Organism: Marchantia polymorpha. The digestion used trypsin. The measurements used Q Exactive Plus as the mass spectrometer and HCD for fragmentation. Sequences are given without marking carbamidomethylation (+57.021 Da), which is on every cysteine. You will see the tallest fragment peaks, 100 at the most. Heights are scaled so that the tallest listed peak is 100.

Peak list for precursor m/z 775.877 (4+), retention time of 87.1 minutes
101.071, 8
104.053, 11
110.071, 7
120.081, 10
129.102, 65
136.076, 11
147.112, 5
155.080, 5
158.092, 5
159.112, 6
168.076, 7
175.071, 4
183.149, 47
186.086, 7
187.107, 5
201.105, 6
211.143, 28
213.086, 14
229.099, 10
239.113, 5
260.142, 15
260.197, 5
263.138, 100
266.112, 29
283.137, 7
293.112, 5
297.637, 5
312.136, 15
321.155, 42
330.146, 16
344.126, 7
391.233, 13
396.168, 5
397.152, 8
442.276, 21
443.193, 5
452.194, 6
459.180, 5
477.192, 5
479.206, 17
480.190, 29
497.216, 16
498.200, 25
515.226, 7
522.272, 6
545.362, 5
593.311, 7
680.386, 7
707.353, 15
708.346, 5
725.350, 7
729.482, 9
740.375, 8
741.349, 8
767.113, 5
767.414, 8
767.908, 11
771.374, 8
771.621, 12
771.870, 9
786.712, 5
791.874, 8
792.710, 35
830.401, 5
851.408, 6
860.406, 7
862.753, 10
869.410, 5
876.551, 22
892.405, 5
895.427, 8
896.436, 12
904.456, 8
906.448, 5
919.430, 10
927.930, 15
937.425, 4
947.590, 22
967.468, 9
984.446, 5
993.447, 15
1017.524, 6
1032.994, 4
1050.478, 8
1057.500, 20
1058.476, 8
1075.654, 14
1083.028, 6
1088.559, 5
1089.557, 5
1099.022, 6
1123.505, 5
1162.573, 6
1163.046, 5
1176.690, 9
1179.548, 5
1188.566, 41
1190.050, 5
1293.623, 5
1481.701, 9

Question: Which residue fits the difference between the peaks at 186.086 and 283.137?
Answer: The peaks are 97.051 apart, matching proline (P) with residue mass 97.053.

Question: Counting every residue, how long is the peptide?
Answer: 27 amino acid residues.

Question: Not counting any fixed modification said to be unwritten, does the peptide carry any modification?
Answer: No modifications to list.

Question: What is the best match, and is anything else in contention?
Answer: QGPMTPLPDMVTIHTPKEEEEFAMKPF [0.99]

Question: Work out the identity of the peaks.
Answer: {"101.071": "a1", "104.053": "M immonium", "110.071": "H immonium", "120.081": "F immonium", "155.080": "int. GP", "158.092": "a2", "168.076": "b2-H2O", "183.149": "int. PL-CO", "186.086": "b2", "201.105": "int. PM-CO", "211.143": "int. PL", "213.086": "int. PD", "229.099": "int. PM", "239.113": "int. HT", "260.142": "int. MK", "263.138": "y2", "266.112": "b3-NH3", "283.137": "b3", "312.136": "int. PMT-H2O", "330.146": "int. PMT", "344.126": "int. PDM", "391.233": "y3", "396.168": "b4-H2O", "397.152": "b4-NH3", "443.193": "int. PDMV", "477.192": "int. EEFA", "497.216": "b5-H2O", "498.200": "b5-NH3", "515.226": "b5", "522.272": "y4", "593.311": "y5", "707.353": "b7-H2O", "740.375": "y6", "741.349": "y12^2+", "771.374": "parent-H2O^4+", "771.621": "parent-NH3^4+", "771.870": "parent-NH3^4+ isotope", "791.874": "y13^2+", "792.710": "y20^3+", "830.401": "y21^3+", "851.408": "y7-H2O", "860.406": "y14^2+", "862.753": "y22^3+", "869.410": "y7", "896.436": "y23^3+", "919.430": "b9-H2O", "967.468": "y16^2+", "1050.478": "b10-H2O", "1179.548": "y20-H2O^2+", "1188.566": "y20^2+", "1293.623": "y22^2+", "1481.701": "y12"}

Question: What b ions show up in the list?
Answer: b2, b3 and b5.

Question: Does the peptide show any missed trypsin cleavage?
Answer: After K17; 1 in total.